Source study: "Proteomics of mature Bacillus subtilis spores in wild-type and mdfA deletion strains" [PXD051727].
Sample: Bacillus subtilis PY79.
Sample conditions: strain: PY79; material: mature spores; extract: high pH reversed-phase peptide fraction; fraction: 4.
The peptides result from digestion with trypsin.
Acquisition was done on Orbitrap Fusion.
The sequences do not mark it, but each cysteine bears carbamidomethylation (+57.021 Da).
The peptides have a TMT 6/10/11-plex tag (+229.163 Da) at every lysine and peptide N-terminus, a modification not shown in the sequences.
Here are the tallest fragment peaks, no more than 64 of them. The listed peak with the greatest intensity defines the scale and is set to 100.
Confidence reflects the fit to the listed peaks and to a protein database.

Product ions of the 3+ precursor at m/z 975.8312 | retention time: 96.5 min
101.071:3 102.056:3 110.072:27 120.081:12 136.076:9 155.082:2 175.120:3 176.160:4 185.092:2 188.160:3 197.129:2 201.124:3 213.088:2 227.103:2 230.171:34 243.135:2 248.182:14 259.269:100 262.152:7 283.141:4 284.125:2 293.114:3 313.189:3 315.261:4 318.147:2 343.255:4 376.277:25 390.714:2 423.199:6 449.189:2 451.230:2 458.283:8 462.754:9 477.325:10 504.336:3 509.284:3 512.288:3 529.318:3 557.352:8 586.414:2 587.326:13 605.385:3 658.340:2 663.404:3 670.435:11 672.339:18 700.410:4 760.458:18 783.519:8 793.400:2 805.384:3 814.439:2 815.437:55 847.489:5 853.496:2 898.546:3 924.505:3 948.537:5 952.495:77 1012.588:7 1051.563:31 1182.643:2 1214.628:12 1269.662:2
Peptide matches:
#1 LEDIDHVYEIEASSFTSPWTK | 50%
#2 IEDIDHVYEIEASSFTSPWTK | 50%
Assigned peaks for the first candidate: {"E immonium": 102.056, "H immonium": 110.072, "F immonium": 120.081, "Y immonium": 136.076, "internal SP": 185.092, "whole tag": 230.171, "internal EI": 243.135, "internal YE": 293.114, "a1": 315.261, "b1": 343.255, "y1": 376.277, "y2": 477.325, "b3": 587.326, "y3": 663.404, "b9²⁺": 672.339, "b4": 700.410, "y4": 760.458, "b11²⁺": 793.400, "b5": 815.437, "y5": 847.489, "a6": 924.505, "y6": 948.537, "b6": 952.495, "b7": 1051.563, "y8": 1182.643, "b8": 1214.628, "y9": 1269.662}